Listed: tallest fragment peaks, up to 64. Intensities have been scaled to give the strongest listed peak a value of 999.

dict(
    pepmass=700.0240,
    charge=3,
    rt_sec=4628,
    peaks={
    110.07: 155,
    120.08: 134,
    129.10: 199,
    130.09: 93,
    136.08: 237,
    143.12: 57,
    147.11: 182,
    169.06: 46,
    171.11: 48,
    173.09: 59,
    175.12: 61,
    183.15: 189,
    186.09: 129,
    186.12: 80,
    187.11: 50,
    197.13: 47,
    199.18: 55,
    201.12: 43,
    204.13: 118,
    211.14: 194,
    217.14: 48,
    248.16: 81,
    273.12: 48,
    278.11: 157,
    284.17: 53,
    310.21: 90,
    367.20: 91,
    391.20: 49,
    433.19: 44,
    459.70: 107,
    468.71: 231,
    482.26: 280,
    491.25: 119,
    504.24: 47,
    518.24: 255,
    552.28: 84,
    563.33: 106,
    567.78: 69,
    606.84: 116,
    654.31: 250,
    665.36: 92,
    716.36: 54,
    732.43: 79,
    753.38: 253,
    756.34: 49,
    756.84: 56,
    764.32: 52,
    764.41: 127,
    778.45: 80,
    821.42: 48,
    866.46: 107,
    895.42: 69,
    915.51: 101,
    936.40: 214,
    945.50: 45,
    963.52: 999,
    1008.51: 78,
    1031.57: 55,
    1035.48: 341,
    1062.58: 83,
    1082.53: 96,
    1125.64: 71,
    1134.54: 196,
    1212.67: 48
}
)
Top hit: (carb)-RNKC(cam)YTAVVPLVYGGETK
Conf.: 90%
Mods: carbamylation on the N-terminus and carbamidomethylation on C4 | Mass error: -8.4 ppm | Share of listed intensity explained: 40% | Backbone bonds with an ion: 8 of 17 | Protein's organism: Homo sapiens | Observed mass: 2097.050 Da | Residues whose order the peaks leave open: R1-V8, G14-E16
Annotation: 147.11 y1; 248.16 y2; 491.25 y5; 654.31 y6; 753.38 y7; 866.46 y8; 963.52 y9; 482.26 y9^2; 1062.58 y10; 129.10 y1-H2O; 130.09 y1-NH3; 945.50 y9-H2O; 278.11 int. YGG; 310.21 int. VPL; 136.08 imm(Y)

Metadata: The material is from Homo sapiens. Recorded for this sample: material: saliva; clinical group: healthy; fraction: 6. Fragmentation mode: HCD.